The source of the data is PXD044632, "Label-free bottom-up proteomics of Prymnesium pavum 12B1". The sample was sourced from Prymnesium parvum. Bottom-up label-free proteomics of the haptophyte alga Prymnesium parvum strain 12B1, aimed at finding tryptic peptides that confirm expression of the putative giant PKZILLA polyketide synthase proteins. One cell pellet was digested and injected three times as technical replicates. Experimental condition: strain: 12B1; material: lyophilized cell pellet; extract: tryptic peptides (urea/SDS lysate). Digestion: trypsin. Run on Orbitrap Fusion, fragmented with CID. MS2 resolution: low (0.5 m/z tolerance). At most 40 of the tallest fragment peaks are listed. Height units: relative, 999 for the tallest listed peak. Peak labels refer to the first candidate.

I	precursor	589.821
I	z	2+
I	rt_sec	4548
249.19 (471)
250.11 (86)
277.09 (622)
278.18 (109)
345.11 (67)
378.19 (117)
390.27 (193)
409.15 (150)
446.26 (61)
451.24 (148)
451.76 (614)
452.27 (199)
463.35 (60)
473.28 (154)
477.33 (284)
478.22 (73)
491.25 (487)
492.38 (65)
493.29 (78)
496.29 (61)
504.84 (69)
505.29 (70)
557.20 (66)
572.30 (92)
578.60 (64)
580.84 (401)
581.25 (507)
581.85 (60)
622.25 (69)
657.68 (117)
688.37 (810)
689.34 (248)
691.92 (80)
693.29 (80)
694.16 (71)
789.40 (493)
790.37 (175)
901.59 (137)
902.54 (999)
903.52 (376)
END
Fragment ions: 478.22 (y4+), 688.37 (y6+), 789.40 (y7+), 902.54 (y8+), 451.76 (y8++), 277.09 (b2+), 390.27 (b3+), 491.25 (b4+), 473.28 (b4-H2O+), 249.19 (a2+), 463.35 (a4+), 581.25 (precursor-H2O++), 492.38 (b4+ isotope), 689.34 (y6+ isotope), 790.37 (y7+ isotope), 903.52 (y8+ isotope)
Interpretation: YLLTPLSSER - 90%
Molecular formula: C53H87N13O17; Cleavages seen: 4 of 9; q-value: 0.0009; Source protein: Calx-beta domain-containing protein (AB1Y20_004853, A0AB34J0D9); Position in protein: 100-109; Taxon: Prymnesium parvum; Measured neutral mass: 1177.627 Da; Stretches of unproven order: Y1-L2, P5-L6, S7-R10